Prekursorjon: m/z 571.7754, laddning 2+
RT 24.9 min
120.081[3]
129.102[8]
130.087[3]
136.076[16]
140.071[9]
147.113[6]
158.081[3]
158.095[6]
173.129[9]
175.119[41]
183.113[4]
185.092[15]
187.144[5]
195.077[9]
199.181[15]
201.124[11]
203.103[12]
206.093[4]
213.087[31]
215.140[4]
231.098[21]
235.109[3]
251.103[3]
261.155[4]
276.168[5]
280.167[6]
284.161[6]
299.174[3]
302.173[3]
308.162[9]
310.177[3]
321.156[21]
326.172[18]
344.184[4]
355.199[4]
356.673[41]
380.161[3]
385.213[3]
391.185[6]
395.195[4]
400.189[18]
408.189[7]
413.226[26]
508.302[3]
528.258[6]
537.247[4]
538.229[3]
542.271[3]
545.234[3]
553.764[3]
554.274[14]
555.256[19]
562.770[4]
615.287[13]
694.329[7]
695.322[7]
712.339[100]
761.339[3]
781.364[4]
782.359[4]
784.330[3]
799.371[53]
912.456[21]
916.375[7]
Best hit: ETLSPSDHTR
Confidence: very high, 99%
Also possible: -
Molecular formula: C46H75N15O19; Theoretical neutral mass: 1141.5364 Da; Error: -0.1 ppm; Bonds covered: 6 of 9; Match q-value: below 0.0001; Stretches of unproven order: E1-T2, P5-D7
Fragment annotation: y1-NH3 (158.095); internal LS-CO (173.129); y1 (175.119); internal LS-H2O (183.113); internal SP (185.092); internal TL-CO (187.144); internal LS (201.124); a2 (203.103); b2-H2O (213.087); internal TL (215.140); b2 (231.098); y2 (276.168); internal TLS-H2O (284.161); internal TLS (302.173); b3-H2O (326.172); b3 (344.184); y6++ (356.673); y7-H2O++ (391.185); y7++ (400.189); y3 (413.226); internal PSDHT (538.229); p-H2O++ (562.770); y6-H2O (694.329); y6 (712.339); y7-H2O (781.364); y7 (799.371); y8 (912.456)

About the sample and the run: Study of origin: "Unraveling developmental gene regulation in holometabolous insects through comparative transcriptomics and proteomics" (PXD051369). Organism: Bombyx mori. Sample conditions: material: whole animal; time: pupa, day 3 post-pupation; stage: pupa. Protease: trypsin. Instrument: Orbitrap Exploris 480 (fragmentation by HCD).